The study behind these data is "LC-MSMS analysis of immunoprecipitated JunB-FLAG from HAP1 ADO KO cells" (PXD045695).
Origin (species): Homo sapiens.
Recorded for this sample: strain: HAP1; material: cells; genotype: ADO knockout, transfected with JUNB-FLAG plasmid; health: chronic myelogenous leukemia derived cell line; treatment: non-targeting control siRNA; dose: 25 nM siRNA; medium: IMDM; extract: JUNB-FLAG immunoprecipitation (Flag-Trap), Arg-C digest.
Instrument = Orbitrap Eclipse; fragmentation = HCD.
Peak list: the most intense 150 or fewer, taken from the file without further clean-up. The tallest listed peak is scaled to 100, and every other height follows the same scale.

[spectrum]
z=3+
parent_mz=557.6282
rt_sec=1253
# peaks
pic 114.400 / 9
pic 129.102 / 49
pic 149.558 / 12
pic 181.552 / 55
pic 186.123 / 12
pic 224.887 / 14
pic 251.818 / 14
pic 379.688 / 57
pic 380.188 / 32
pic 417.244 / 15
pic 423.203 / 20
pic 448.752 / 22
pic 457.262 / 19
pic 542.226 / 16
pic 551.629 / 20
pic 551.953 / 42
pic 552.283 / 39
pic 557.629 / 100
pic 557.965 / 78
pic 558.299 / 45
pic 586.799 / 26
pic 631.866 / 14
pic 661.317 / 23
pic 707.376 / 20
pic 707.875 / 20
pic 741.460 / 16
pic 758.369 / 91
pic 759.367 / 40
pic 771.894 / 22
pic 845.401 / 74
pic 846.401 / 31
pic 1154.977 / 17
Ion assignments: int. GK 186.123, y6^2 379.688, y6^2 isotope 380.188, y3 417.244, y7^2 423.203, b9^2 457.262, prec-H2O^3 551.629, prec-NH3^3 551.953, prec-NH3^3 isotope 552.283, prec^3 557.629, prec^3 isotope 557.965, prec^3 2nd isotope 558.299, y11^2 586.799, y5 661.317, y13^2 707.376, y13^2 isotope 707.875, y6 758.369, y6 isotope 759.367, y14^2 771.894, y7 845.401, y7 isotope 846.401
Plausible peptides:
#1 KELQAAGKSPEDLER | 0.99
Bonds covered: 7 of 14
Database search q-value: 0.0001
Protein match: Glucose-6-phosphate isomerase (GPI, P06744)
Taxon: Homo sapiens